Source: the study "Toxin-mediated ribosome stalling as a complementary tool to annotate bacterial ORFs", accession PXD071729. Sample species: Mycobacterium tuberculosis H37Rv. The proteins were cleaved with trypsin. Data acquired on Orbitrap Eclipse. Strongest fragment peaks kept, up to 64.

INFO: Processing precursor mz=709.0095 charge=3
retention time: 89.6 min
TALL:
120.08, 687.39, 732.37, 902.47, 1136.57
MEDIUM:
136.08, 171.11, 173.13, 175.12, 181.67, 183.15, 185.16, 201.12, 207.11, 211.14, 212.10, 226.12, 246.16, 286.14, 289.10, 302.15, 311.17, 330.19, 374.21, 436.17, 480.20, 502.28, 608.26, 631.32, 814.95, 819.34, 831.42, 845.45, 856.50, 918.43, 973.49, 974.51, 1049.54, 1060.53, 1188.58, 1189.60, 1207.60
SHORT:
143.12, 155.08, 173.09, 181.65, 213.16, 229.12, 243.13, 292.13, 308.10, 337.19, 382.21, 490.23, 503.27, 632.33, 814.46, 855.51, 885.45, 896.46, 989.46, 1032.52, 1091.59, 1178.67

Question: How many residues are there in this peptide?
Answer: Its length is 19 residues.

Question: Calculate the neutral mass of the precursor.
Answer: Evaluating 3 × (m/z − 1.00728) gives 2124.007 Da.

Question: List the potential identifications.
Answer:
* ATFC[Carbamidomethyl]QPNVASFGLTEQQAR [confident]

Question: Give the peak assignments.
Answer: [(175.12, "y1"), (246.16, "y2"), (374.21, "y3"), (502.28, "y4"), (631.32, "y5"), (732.37, "y6"), (845.45, "y7"), (902.47, "y8"), (1049.54, "y9"), (1136.57, "y10"), (1207.60, "y11"), (173.09, "b2"), (480.20, "b4"), (819.34, "b7"), (918.43, "b8"), (989.46, "b9"), (885.45, "y8-NH3"), (1032.52, "y9-NH3"), (1189.60, "y11-H2O"), (155.08, "b2-H2O"), (302.15, "b3-H2O"), (143.12, "int. VA-CO"), (171.11, "int. VA"), (212.10, "int. PN"), (226.12, "int. QP"), (289.10, "int. C[Carbamidomethyl]Q"), (292.13, "int. SFG"), (311.17, "int. PNV"), (382.21, "int. PNVA"), (436.17, "int. FC[Carbamidomethyl]Q"), (120.08, "F immonium")]